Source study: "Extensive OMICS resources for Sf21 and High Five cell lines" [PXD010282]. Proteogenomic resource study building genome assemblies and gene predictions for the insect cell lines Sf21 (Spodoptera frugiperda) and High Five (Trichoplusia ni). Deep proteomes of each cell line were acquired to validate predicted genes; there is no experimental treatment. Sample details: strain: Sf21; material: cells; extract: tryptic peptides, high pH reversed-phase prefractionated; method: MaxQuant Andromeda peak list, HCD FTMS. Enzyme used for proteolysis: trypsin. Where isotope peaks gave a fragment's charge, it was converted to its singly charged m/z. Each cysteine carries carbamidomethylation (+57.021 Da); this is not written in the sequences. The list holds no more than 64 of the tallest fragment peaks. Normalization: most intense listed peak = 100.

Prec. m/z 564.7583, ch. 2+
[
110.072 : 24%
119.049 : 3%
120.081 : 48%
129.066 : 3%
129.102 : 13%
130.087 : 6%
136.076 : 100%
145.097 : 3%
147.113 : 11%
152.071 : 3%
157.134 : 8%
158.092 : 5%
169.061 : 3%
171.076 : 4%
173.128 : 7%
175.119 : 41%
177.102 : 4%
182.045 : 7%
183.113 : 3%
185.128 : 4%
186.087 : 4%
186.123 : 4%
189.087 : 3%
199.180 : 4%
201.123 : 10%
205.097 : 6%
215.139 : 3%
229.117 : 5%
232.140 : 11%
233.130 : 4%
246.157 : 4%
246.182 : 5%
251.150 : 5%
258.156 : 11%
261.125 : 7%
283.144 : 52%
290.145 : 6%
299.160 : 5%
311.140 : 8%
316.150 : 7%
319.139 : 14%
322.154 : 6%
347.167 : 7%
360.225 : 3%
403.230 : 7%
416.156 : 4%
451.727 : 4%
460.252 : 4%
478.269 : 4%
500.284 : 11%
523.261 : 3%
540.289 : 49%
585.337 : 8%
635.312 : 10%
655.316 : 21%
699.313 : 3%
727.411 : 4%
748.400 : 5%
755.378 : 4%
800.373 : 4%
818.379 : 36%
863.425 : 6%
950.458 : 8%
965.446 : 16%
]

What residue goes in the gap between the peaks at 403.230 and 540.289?
The distance between the peaks is 137.059, which fits the residue mass of histidine (H), 137.059.

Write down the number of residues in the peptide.
It contains 8 residues.

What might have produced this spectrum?
YFYDHLDR, 0.99

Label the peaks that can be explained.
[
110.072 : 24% [H immonium]
119.049 : 3% [?]
120.081 : 48% [F immonium]
129.066 : 3% [?]
129.102 : 13% [?]
130.087 : 6% [?]
136.076 : 100% [Y immonium]
145.097 : 3% [?]
147.113 : 11% [?]
152.071 : 3% [?]
157.134 : 8% [?]
158.092 : 5% [y1-NH3]
169.061 : 3% [?]
171.076 : 4% [?]
173.128 : 7% [?]
175.119 : 41% [y1]
177.102 : 4% [?]
182.045 : 7% [?]
183.113 : 3% [?]
185.128 : 4% [?]
186.087 : 4% [?]
186.123 : 4% [?]
189.087 : 3% [?]
199.180 : 4% [?]
201.123 : 10% [internal LD-CO]
205.097 : 6% [?]
215.139 : 3% [?]
229.117 : 5% [internal LD]
232.140 : 11% [?]
233.130 : 4% [?]
246.157 : 4% [?]
246.182 : 5% [?]
251.150 : 5% [internal HL]
258.156 : 11% [?]
261.125 : 7% [?]
283.144 : 52% [a2]
290.145 : 6% [y2]
299.160 : 5% [?]
311.140 : 8% [b2]
316.150 : 7% [?]
319.139 : 14% [?]
322.154 : 6% [?]
347.167 : 7% [?]
360.225 : 3% [?]
403.230 : 7% [y3]
416.156 : 4% [internal YDH]
451.727 : 4% [?]
460.252 : 4% [?]
478.269 : 4% [?]
500.284 : 11% [?]
523.261 : 3% [y4-NH3]
540.289 : 49% [y4]
585.337 : 8% [?]
635.312 : 10% [?]
655.316 : 21% [y5]
699.313 : 3% [?]
727.411 : 4% [?]
748.400 : 5% [?]
755.378 : 4% [?]
800.373 : 4% [y6-H2O]
818.379 : 36% [y6]
863.425 : 6% [?]
950.458 : 8% [?]
965.446 : 16% [y7]
]

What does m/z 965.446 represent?
m/z 965.446 represents y7, namely the last 7 residues (FYDHLDR), charge 1+.

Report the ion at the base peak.
That's Y immonium at m/z 136.076, in other words the immonium ion of tyrosine.

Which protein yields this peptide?
Teneurin-a isoform X1 (LOC118263928, A0A9R0E9L7, Spodoptera frugiperda), residues 2389 to 2396; number of other genes with the same peptide: 2.

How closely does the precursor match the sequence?
The calculated m/z is 564.7591, so the error is -1.4 ppm.